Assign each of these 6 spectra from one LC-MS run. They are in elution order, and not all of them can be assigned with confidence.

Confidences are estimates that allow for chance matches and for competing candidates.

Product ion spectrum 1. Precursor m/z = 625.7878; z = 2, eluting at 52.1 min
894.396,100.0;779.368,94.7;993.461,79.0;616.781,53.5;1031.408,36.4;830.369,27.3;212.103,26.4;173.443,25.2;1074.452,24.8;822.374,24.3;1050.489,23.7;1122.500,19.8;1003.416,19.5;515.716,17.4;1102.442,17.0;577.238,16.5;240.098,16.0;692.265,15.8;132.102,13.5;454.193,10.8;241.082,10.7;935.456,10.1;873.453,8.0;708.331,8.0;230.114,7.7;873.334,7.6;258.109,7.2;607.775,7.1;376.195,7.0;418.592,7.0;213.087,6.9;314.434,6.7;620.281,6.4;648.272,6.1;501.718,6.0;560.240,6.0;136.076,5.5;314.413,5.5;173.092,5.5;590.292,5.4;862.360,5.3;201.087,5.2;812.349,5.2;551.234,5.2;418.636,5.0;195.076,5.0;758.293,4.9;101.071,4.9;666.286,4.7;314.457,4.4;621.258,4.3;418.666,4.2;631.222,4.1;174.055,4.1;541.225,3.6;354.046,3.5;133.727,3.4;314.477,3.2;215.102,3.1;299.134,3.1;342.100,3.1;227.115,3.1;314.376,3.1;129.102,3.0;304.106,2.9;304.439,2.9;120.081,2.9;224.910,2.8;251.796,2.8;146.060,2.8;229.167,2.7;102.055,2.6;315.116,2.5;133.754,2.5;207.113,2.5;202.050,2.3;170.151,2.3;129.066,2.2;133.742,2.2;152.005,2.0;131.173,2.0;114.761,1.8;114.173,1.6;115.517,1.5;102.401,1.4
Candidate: no peptide assigned

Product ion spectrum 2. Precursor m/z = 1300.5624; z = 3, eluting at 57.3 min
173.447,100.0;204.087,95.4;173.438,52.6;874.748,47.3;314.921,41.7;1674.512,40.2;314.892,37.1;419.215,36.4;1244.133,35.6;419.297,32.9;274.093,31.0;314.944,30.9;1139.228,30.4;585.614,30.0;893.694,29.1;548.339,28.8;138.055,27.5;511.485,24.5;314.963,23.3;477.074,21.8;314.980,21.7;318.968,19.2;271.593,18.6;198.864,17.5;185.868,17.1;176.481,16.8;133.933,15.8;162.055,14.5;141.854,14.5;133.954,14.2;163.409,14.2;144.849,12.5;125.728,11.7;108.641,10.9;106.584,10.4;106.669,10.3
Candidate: unassigned

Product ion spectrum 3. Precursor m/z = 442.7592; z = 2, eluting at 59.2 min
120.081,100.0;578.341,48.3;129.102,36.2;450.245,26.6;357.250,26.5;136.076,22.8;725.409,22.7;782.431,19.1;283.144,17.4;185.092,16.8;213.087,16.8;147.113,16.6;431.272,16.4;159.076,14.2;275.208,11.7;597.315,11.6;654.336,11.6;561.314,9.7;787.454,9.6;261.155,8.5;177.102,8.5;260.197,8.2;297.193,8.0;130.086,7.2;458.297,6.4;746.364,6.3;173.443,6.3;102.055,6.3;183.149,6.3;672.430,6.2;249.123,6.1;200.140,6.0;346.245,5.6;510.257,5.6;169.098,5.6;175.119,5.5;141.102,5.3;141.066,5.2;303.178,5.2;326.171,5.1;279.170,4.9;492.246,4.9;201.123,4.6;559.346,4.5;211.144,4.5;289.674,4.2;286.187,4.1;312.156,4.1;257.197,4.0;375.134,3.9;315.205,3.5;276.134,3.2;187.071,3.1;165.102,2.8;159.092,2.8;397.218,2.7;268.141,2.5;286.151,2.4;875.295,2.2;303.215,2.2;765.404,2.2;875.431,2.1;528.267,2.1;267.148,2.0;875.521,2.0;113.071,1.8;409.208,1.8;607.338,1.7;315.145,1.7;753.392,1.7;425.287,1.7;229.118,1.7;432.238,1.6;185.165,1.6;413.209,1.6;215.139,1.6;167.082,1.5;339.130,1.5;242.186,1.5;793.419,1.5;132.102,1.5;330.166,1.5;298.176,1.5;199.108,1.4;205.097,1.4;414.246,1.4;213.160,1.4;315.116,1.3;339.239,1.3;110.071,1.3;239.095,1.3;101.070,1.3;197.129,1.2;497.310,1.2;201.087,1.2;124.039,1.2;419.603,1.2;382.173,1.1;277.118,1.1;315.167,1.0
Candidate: PDLTTPLK
Conf.: 99%
Fragment annotation: [(129.10, "y1-H2O+"), (130.09, "y1-NH3+"), (147.11, "y1+"), (185.09, "a2+"), (213.09, "b2+"), (242.19, "y2-H2O+"), (260.20, "y2+"), (298.18, "a3+"), (326.17, "b3+"), (339.24, "y3-H2O+"), (357.25, "y3+"), (409.21, "b4-H2O+"), (458.30, "y4+"), (510.26, "b5-H2O+"), (528.27, "b5+"), (559.35, "y5+"), (672.43, "y6+"), (787.45, "y7+")]

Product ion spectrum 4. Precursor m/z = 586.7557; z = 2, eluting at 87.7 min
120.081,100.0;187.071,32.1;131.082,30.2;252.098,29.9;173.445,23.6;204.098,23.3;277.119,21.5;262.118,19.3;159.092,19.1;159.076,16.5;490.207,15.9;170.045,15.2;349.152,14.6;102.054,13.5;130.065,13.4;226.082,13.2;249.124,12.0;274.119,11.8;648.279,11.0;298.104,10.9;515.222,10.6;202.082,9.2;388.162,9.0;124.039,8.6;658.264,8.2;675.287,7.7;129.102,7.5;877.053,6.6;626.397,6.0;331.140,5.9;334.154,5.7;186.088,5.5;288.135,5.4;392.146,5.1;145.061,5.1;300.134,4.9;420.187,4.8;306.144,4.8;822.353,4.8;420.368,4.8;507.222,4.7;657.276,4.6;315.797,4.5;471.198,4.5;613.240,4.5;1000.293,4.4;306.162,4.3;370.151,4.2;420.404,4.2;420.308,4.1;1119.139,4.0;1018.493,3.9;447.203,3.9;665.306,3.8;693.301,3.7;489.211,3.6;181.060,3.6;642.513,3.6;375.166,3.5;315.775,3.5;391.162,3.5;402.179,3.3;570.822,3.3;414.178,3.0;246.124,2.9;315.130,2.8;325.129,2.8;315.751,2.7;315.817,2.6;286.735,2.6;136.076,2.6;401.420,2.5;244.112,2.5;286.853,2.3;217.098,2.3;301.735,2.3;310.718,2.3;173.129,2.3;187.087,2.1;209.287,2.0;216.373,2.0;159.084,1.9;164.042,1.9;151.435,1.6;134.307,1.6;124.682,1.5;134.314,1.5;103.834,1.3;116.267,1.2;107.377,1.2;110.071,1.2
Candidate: SAFNSWFENA
Conf.: 95%
Fragment annotation: [(102.05, "imm E"), (120.08, "imm F"), (131.08, "a2+"), (159.08, "b2+"), (159.09, "imm W"), (186.09, "y2-H2O+"), (187.07, "y2-NH3+"), (204.10, "y2+"), (288.14, "b3-H2O+"), (306.14, "b3+"), (315.13, "y3-H2O+"), (331.14, "FNS-H2O internal"), (349.15, "FNS internal"), (370.15, "NSW-H2O internal"), (388.16, "NSW internal"), (391.16, "FEN internal"), (402.18, "b4-H2O+"), (420.19, "b4+"), (489.21, "b5-H2O+"), (507.22, "b5+"), (648.28, "y5-H2O+"), (665.31, "a6+"), (675.29, "b6-H2O+"), (693.30, "b6+"), (822.35, "b7-H2O+")]

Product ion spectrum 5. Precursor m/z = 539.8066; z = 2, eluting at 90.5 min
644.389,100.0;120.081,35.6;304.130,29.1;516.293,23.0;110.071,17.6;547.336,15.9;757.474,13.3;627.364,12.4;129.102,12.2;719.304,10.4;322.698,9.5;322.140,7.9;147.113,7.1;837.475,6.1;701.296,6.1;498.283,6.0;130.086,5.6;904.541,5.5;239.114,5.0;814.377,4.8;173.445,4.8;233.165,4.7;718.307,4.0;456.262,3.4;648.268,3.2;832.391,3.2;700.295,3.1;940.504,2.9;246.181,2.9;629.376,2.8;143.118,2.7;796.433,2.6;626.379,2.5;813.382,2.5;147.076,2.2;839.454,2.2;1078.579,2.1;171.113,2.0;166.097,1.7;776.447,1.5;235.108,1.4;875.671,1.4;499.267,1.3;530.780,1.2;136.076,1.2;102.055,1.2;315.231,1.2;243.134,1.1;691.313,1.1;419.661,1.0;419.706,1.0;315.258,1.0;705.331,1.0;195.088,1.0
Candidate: unidentified

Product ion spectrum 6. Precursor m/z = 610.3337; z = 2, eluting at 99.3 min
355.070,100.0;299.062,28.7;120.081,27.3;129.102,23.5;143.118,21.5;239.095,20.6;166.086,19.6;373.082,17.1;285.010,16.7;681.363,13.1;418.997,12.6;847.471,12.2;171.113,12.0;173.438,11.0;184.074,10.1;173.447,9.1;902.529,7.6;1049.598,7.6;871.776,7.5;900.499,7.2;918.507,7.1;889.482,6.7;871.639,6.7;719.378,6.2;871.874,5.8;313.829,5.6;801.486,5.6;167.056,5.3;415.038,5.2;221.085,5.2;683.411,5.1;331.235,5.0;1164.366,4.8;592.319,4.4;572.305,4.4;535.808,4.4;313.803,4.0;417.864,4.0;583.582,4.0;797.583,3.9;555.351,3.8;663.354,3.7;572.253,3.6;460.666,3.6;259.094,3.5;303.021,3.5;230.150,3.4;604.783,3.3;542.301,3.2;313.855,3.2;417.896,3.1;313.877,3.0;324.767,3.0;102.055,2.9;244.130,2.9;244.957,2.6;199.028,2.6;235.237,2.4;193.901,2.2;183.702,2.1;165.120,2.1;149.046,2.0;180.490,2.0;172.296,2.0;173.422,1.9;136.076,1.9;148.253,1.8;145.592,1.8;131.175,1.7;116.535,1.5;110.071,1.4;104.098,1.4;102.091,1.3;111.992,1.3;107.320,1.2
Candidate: no peptide assigned

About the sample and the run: Taxon: Homo sapiens. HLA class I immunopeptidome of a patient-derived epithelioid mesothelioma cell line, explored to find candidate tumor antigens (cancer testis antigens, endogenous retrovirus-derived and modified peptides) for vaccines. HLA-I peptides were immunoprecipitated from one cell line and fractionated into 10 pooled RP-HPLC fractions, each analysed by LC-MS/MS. The peptides under study were measured in the absence of a protease digestion step. Spectra were acquired on Orbitrap Fusion.